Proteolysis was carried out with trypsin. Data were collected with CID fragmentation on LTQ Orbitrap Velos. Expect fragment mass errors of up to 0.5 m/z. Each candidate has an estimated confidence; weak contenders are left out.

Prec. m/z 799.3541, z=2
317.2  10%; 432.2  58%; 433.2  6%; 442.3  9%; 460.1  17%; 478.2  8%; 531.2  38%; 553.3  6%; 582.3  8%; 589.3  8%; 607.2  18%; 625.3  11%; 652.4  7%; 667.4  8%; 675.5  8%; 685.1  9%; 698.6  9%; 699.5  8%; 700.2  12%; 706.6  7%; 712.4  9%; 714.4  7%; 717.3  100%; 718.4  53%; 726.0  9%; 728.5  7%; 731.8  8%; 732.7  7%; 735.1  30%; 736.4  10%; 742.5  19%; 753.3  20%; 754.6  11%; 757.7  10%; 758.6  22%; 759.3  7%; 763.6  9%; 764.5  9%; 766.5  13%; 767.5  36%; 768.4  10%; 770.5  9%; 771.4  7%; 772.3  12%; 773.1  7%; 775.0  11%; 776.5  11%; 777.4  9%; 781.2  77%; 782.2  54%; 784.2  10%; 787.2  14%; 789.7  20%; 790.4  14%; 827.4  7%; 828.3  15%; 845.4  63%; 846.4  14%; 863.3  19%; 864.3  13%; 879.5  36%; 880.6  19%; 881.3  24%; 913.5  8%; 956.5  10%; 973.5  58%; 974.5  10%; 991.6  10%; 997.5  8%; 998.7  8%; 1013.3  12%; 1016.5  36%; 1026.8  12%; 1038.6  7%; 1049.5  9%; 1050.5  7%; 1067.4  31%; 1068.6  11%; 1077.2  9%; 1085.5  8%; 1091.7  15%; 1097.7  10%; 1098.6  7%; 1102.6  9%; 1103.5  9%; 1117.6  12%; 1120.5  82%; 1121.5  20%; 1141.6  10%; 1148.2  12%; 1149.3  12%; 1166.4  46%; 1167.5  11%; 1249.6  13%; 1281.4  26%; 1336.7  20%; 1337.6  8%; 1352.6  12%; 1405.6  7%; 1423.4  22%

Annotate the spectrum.
717.3 -> y6; 1120.5 -> y9; 845.4 -> y7; 973.5 -> y8; 432.2 -> y4; 718.4 -> y6 M+1; 1166.4 -> b10; 531.2 -> y5; 1067.4 -> b9; 1281.4 -> b11; 881.3 -> b8; 1423.4 -> b13; 1121.5 -> y9 M+1; 1336.7 -> y11; 753.3 -> b7; 863.3 -> b8-H2O; 742.5 -> y12(2+); 607.2 -> b6-H2O; 460.1 -> b5-H2O; 828.3 -> y7-NH3; 846.4 -> y7 M+1; 790.4 -> precursor-H2O(2+); 864.3 -> b8-H2O M+1; 1249.6 -> y10; 1352.6 -> b12; 1167.5 -> b10 M+1; 625.3 -> b6 or y10(2+); 317.2 -> y3; 974.5 -> y8 M+1; 478.2 -> b5; 1337.6 -> y11 M+1; 1405.6 -> b13-H2O; 827.4 -> y7-H2O; 433.2 -> y4 M+1

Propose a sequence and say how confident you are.
GGM(ox)SEFQQWVDAAR
Confidence: confident, 99%

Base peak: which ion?
m/z 717.3 corresponds to y6, i.e. the last 6 residues (WVDAAR), charge 1+.

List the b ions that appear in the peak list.
b5, b7, b8, b9, b10, b11, b12 and b13.

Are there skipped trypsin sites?
There are none.

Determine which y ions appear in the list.
y3, y4, y5, y6, y7, y8, y9, y10, y11 and y12.